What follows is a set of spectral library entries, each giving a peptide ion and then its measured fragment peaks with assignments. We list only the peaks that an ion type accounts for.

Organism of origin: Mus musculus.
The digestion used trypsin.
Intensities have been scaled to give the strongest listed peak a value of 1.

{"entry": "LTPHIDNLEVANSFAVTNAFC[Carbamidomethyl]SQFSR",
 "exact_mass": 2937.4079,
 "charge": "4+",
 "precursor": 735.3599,
 "peaks": [[120.081,1.00,"immonium F"],[784.339,0.46,"y6+"],[931.404,0.27,"y7+"],[175.119,0.25,"y1+"],[624.311,0.25,"y5+"],[1033.524,0.21,"b9+"],[110.072,0.18,"immonium H"],[201.123,0.16,"internal VT"],[102.055,0.15,"immonium E"],[409.220,0.14,"y3+"],[1217.546,0.13,"y10+"],[1002.440,0.13,"y8+"],[101.071,0.12,"immonium Q"],[791.406,0.12,"b7+"],[1116.490,0.12,"y9+"],[387.201,0.11,"b7-H2O++"],[133.043,0.11,"immonium C(cam)"],[904.501,0.11,"b8+"],[187.144,0.11,"a2+"],[215.139,0.10,"b2+"],[953.448,0.10,"y17++"],[229.118,0.10,"internal ID"],[287.134,0.09,"internal TNA"],[216.097,0.09,"internal TN"],[262.150,0.08,"y2+"],[197.128,0.08,"b2-H2O+"],[1132.594,0.08,"b10+"],[143.117,0.07,"internal VA-CO"],[171.112,0.07,"internal VA"],[186.087,0.07,"internal AN"],[517.266,0.07,"b9++"],[235.110,0.06,"internal SF"]]}
Estimated confidence: 0.99

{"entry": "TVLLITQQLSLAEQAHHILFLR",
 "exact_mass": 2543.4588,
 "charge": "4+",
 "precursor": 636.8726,
 "peaks": [[173.128,1.00,"a2+"],[201.123,0.52,"b2+"],[767.927,0.49,"y13++"],[199.180,0.27,"internal LL-CO"],[667.870,0.24,"y11++"],[227.175,0.24,"internal LL"],[824.470,0.22,"y14++"],[314.207,0.22,"b3+"],[798.499,0.18,"y6+"],[724.412,0.18,"y12++"],[101.071,0.16,"immonium Q"],[879.986,0.16,"y15-NH3++"],[935.554,0.14,"y7+"],[1003.054,0.14,"y17++"],[889.000,0.13,"y15++ isotope"],[175.119,0.12,"y1+"],[230.113,0.12,"internal TQ"],[548.355,0.12,"y4+"],[888.500,0.11,"y15++"],[427.292,0.10,"b4+"],[1006.596,0.10,"y8+"],[661.440,0.10,"y5+"],[120.081,0.09,"immonium F"],[632.352,0.09,"y10++"],[358.171,0.08,"internal TQQ"],[944.014,0.08,"y16-NH3++"],[435.270,0.07,"y3+"],[1334.731,0.06,"y11+"],[1059.595,0.06,"y18++"],[1263.701,0.06,"y10+"],[1134.646,0.05,"y9+"],[215.139,0.05,"internal IT"],[110.071,0.05,"immonium H"],[471.256,0.05,"internal ITQQ"],[759.421,0.05,"y13-NH3++"],[952.524,0.05,"y16++"],[559.317,0.04,"y9-NH3++"],[567.828,0.04,"y9++"],[257.124,0.04,"internal QQ"],[340.260,0.04,"internal LLI"],[540.377,0.04,"b5+"],[296.196,0.04,"b3-H2O+"],[288.203,0.04,"y2+"],[197.128,0.03,"internal IT-H2O"],[187.144,0.03,"internal IT-CO"],[409.280,0.03,"b4-H2O+"],[1534.858,0.03,"y13+"],[758.925,0.03,"y13-H2O++"]]}
Estimated confidence: 0.99

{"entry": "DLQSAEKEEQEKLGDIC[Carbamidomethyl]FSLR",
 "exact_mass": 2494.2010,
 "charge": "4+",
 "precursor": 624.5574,
 "peaks": [[201.123,1.00,"a2+"],[101.071,0.66,"immonium Q"],[522.303,0.33,"y4+"],[120.081,0.32,"immonium F"],[967.463,0.31,"y8+"],[682.334,0.27,"y5+"],[713.684,0.26,"y18+++"],[1080.544,0.21,"y9+"],[375.236,0.19,"y3+"],[229.117,0.14,"b2+"],[175.119,0.14,"y1+"],[795.415,0.11,"y6+"],[133.043,0.11,"immonium C(cam)"],[926.464,0.10,"y15++"],[850.897,0.09,"b15++"],[684.677,0.07,"y17+++"],[910.431,0.07,"y7+"],[102.055,0.07,"immonium E"]]}
Estimated confidence: 0.99

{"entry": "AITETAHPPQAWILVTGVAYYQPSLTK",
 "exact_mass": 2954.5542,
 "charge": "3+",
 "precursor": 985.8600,
 "peaks": [[545.330,1.00,"y5+"],[159.092,0.70,"immonium W"],[652.326,0.54,"b12++"],[1117.563,0.48,"b11+"],[999.515,0.48,"y8+"],[1070.553,0.45,"y9+"],[1303.643,0.40,"b12+"],[708.868,0.39,"b13++"],[1226.637,0.37,"y11+"],[1327.688,0.36,"y12+"],[136.076,0.36,"immonium Y"],[836.452,0.29,"y7+"],[1416.731,0.26,"b13+"],[129.102,0.22,"y1-H2O+"],[1169.621,0.22,"y10+"],[559.286,0.20,"b11++"],[724.362,0.18,"b7+"],[1529.811,0.18,"b14+"],[765.412,0.17,"b14++"],[185.128,0.15,"b2+"],[248.161,0.14,"y2+"],[110.071,0.14,"immonium H"],[157.134,0.13,"a2+"],[885.470,0.12,"b17-NH3++"],[147.112,0.12,"y1+"],[580.289,0.11,"internal PPQAW"],[1046.522,0.11,"b10+"],[201.122,0.10,"internal VT"],[655.376,0.09,"y6-H2O+"],[693.368,0.09,"internal PPQAWI"],[292.128,0.09,"internal YQ"],[643.323,0.08,"b12-H2O++"],[227.174,0.08,"internal IL"]]}
Estimated confidence: 0.99

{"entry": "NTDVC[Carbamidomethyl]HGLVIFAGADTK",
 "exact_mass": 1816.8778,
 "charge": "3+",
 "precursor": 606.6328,
 "peaks": [[120.081,1.00,"immonium F"],[709.352,0.75,"y7+"],[562.282,0.62,"y6+"],[248.160,0.51,"y2+"],[491.246,0.48,"y5+"],[822.440,0.37,"y8+"],[129.102,0.35,"y1-H2O+"],[996.456,0.25,"b9+"],[188.103,0.23,"a2+"],[233.165,0.23,"internal IF-CO"],[110.072,0.23,"immonium H"],[216.097,0.23,"b2+"],[897.387,0.21,"b8+"],[147.113,0.20,"y1+"],[1091.605,0.14,"y11+"],[363.187,0.13,"y3+"],[129.066,0.13,"internal AG"],[261.159,0.13,"internal IF"],[979.433,0.13,"b9-NH3+"],[921.502,0.12,"y9+"],[801.898,0.11,"y15++"],[880.358,0.11,"b8-NH3+"],[244.092,0.09,"internal GAD"],[130.086,0.09,"y1-NH3+"],[191.118,0.09,"internal FA-CO"],[219.113,0.08,"internal FA"],[230.150,0.08,"y2-H2O+"],[440.191,0.08,"b8-H2O++"],[614.838,0.08,"y12++"],[383.650,0.08,"b7-H2O++"],[1109.546,0.08,"b10+"],[315.130,0.08,"internal AGAD"],[384.143,0.08,"b7-NH3++"],[217.082,0.07,"internal TD"],[133.043,0.07,"immonium C(cam)"],[434.225,0.07,"y4+"]]}
Estimated confidence: 0.99